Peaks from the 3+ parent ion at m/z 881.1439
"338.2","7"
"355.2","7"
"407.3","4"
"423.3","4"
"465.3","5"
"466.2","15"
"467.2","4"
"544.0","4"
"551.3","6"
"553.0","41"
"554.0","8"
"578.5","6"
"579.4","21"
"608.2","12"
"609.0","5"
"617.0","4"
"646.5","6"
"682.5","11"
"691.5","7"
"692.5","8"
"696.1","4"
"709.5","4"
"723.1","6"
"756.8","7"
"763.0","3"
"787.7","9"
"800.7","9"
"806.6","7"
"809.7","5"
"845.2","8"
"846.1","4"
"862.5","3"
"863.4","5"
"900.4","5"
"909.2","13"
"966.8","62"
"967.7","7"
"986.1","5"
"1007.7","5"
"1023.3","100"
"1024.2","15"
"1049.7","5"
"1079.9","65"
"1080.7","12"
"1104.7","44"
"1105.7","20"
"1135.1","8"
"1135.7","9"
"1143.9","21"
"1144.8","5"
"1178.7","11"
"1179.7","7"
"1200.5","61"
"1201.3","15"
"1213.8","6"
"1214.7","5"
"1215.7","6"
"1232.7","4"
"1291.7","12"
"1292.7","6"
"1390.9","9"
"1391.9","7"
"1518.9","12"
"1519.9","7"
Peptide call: QILQILDQDELVQPPLDKFPYK at M+1 (prob. 0.80) or something else (prob. 0.20)
Neutral mass: 2640.410 Da (M+1 peak)
Annotation: y17++ = 1023.3, y18++ = 1079.9, y16++ = 966.8, y20++ = 1200.5, y9+ = 1104.7, y9++ = 553.0, y19++ = 1143.9, b5-NH3+ = 579.4, y9+ isotope = 1105.7, b4-NH3+ = 466.2, y15++ = 909.2, b13-H2O+ = 1518.9, b11-H2O+ = 1291.7, b10-H2O+ = 1178.7, y5+ = 682.5, y20+++ = 800.7, b12-H2O+ = 1390.9, y13++ = 787.7, y19-NH3++ or y19-H2O++ = 1135.1, y14++ = 845.2, b6-NH3+ = 692.5, b3-NH3+ = 338.2, b12-H2O+ isotope = 1391.9, b6-H2O+ = 691.5, b7-H2O+ = 806.6, b3+ = 355.2, b10-H2O+ isotope = 1179.7, b13-H2O+ isotope = 1519.9, y10-NH3+ = 1215.7, b11-H2O+ isotope = 1292.7, b5-H2O+ = 578.5, b11-H2O++ = 646.5, y12++ = 723.1, y8+ = 1007.7, b9-H2O+ = 1049.7, b4-H2O+ = 465.3, y3+ = 407.3, b4-NH3+ isotope = 467.2, y10++ = 617.0, y10+ = 1232.7, b6+ = 709.5

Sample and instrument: organism=Saccharomyces cerevisiae. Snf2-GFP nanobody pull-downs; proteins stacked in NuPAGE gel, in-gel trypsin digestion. The sample: material: Snf2-GFP affinity purification; extract: GFP nanobody pull-down, in-gel trypsin digest. Protease: trypsin. The mass spectrometer used for acquisition was Orbitrap Fusion. Low-resolution MS/MS; allow 0.5 m/z on fragment masses.